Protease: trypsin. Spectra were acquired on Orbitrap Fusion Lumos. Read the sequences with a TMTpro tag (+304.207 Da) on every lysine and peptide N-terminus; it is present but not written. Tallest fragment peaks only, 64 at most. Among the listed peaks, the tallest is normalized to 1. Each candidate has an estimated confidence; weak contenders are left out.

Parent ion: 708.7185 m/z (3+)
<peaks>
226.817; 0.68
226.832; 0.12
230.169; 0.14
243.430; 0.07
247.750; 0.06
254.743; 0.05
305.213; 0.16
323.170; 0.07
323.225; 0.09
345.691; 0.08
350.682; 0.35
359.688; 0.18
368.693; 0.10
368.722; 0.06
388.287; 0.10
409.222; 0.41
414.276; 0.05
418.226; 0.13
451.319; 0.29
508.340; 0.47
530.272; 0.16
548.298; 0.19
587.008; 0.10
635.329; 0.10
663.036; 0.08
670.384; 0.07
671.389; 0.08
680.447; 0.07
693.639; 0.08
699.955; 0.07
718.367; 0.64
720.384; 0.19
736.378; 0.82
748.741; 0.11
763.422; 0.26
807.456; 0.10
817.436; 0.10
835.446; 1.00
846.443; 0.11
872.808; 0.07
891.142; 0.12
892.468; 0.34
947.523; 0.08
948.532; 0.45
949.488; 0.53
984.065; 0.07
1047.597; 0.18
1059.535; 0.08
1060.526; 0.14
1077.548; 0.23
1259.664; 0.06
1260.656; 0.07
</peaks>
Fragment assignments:
451.32,y1
508.34,y2
763.42,y5
892.47,y6
949.49,y7
1077.55,y8
846.44,y14^2+
548.30,b3
635.33,b4
736.38,b5
835.45,b6
948.53,b7
1047.60,b8
1059.54,y8-18
1060.53,y8-17
530.27,y8-18^2+
718.37,b5-18
817.44,b6-18
807.46,a6
305.21,intact tag
Sequence: GADSTVLVQGEN(-17.03)GTGK, favoured